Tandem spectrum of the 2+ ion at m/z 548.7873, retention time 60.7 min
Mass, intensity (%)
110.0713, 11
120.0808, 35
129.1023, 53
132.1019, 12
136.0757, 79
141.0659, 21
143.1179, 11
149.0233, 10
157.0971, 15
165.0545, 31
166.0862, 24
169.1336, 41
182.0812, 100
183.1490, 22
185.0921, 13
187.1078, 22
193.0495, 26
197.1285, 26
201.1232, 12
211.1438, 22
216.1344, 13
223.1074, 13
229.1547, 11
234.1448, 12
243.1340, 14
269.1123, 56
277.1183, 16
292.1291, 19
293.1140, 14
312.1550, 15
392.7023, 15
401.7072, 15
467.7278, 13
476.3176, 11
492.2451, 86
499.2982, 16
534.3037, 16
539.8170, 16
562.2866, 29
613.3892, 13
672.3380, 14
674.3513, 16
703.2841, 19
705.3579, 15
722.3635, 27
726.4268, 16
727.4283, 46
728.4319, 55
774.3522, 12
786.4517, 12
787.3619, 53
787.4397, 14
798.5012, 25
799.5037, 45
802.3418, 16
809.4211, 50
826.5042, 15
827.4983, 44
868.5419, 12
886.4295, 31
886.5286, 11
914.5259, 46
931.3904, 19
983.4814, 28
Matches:
1) IPVDFSKQY - 99%
Elemental formula: C52H77N11O15; Intensity explained: 33%; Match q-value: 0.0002; Measured neutral mass: 1095.560 Da
Fragment annotation: 182.0812 y1+ | 672.3380 y5+ | 787.3619 y6+ | 886.4295 y7+ | 983.4814 y8+ | 492.2451 y8++ | 211.1438 b2+ | 787.4397 b7+ | 292.1291 y2-H2O+ | 293.1140 y2-NH3+ | 183.1490 a2+ | 312.1550 internal PVD | 674.3513 internal PVDFSK | 120.0808 imm(F) | 136.0757 imm(Y)

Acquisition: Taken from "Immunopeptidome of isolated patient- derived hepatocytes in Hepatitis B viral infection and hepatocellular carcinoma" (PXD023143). The sample was obtained from Homo sapiens. Sample conditions: extract: HLA-I bound peptides (immunoprecipitation). These peptides were analyzed without prior protease digestion. The instrument in this experiment was Orbitrap Fusion Lumos; ions were fragmented by HCD.